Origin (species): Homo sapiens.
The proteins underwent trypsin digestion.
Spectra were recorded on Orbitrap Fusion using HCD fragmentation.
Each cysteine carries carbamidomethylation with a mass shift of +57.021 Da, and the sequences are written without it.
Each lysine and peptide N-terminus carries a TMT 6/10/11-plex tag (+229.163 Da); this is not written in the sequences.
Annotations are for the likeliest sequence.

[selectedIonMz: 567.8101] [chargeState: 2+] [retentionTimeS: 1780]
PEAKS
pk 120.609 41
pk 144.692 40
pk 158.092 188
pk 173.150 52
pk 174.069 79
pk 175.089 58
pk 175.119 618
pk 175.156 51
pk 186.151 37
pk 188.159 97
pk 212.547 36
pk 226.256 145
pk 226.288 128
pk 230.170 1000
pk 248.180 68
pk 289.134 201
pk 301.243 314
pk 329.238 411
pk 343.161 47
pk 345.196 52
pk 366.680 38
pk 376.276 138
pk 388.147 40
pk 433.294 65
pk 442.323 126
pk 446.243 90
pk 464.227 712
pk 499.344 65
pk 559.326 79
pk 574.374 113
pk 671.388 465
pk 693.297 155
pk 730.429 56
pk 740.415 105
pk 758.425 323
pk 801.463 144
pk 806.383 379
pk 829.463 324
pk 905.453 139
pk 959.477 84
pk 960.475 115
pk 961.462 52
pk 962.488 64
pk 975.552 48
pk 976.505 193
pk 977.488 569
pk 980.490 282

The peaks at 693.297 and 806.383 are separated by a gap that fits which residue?
A residue mass of 113.084, that of leucine or isoleucine (L/I), matches the observed gap of 113.086.

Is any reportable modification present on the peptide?
No, nothing to report.

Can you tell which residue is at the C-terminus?
Arginine, written R.

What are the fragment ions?
175.119: y1, 464.227: y4, 693.297: y7, 806.383: y8, 329.238: b1, 442.323: b2, 499.344: b3, 671.388: b5, 758.425: b6, 829.463: b7, 158.092: y1-NH3, 289.134: y2-NH3, 740.415: b6-H2O, 301.243: a1, 730.429: a6, 801.463: a7, 343.161: int(LGGD), 230.170: tag ion

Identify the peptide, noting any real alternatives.
VLGGDSAMR
Conf.: near certain
Alternatives: none close

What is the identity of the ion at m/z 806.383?
m/z 806.383 = y8; the last 8 residues (LGGDSAMR), charge 1+.

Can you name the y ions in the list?
y1, y4, y7 and y8.

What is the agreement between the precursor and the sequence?
The theoretical value, m/z 567.8106, yields a relative error of -0.8 ppm.

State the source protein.
Phosphorylated adapter RNA export protein (PHAX, Q9H814), residues 34 to 42.